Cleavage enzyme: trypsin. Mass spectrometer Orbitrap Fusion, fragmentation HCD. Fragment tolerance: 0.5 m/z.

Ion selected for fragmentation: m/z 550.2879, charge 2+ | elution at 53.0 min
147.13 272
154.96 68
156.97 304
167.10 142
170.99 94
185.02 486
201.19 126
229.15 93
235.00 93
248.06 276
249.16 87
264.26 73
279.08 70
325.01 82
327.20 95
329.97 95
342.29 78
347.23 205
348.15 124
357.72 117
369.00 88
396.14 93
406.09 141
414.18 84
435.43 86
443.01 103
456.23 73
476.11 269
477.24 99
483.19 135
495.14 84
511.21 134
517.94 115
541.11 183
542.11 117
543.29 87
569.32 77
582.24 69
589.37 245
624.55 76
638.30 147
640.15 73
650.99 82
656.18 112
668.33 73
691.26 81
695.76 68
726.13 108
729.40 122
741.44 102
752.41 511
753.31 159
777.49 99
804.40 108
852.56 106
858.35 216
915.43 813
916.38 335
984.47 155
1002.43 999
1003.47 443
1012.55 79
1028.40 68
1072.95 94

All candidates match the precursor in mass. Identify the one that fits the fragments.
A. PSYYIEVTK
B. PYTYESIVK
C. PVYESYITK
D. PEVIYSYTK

Answer: A, PSYYIEVTK. Matched b and y ions: 13 for A, 3 for B, 4 for C and 5 for D.

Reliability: firm, 99%
Annotation:
147.13	y1
248.06	y2
347.23	y3
476.11	y4
589.37	y5
752.41	y6
915.43	y7
1002.43	y8
185.02	b2
348.15	b3
511.21	b4
984.47	y8-H2O
167.10	b2-H2O
156.97	a2
483.19	a4
541.11	parent-H2O^2
477.24	y4+i
916.38	y7+i
1003.47	y8+i